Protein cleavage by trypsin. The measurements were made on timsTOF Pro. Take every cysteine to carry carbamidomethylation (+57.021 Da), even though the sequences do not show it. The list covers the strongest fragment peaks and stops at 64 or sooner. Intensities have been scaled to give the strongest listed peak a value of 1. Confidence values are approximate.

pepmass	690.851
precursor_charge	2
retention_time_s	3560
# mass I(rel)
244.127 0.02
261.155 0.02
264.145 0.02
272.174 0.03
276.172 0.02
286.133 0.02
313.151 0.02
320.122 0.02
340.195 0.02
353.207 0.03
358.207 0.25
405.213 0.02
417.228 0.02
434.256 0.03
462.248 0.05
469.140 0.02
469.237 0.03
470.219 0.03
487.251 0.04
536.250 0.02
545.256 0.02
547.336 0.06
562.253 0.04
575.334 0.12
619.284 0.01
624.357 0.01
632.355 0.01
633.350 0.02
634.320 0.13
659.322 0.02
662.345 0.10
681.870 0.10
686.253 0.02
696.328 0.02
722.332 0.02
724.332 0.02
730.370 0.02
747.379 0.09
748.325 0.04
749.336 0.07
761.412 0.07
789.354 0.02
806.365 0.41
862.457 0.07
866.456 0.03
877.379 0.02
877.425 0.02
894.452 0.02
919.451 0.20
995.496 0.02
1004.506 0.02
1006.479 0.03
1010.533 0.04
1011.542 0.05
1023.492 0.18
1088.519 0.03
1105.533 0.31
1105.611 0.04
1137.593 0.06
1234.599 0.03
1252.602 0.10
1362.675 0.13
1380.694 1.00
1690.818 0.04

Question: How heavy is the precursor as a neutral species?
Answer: 1379.687 Da, where the mass equals 2 times (m/z − 1.00728).

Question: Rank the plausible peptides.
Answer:
1. KFWIGDFEPNK [99%]

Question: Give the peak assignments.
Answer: 261.155 is y2 | 358.207 is y3 | 487.251 is y4 | 634.320 is y5 | 749.336 is y6 | 806.365 is y7 | 919.451 is y8 | 1105.533 is y9 | 1252.602 is y10 | 276.172 is b2 | 462.248 is b3 | 575.334 is b4 | 632.355 is b5 | 747.379 is b6 | 894.452 is b7 | 1023.492 is b8 | 1234.599 is b10 | 244.127 is y2-NH3 | 340.195 is y3-H2O | 469.237 is y4-H2O | 470.219 is y4-NH3 | 1088.519 is y9-NH3 | 877.425 is b7-NH3 | 1006.479 is b8-NH3 | 434.256 is a3 | 547.336 is a4 | 866.456 is a7 | 995.496 is a8 | 1380.694 is prec | 320.122 is GDF internal
Likely co-fragmented peptide: QIQFTVVATSER (2+, m/z 689.87): 662.345 is y6 | 761.412 is y7 | 862.457 is y8 | 1137.593 is y10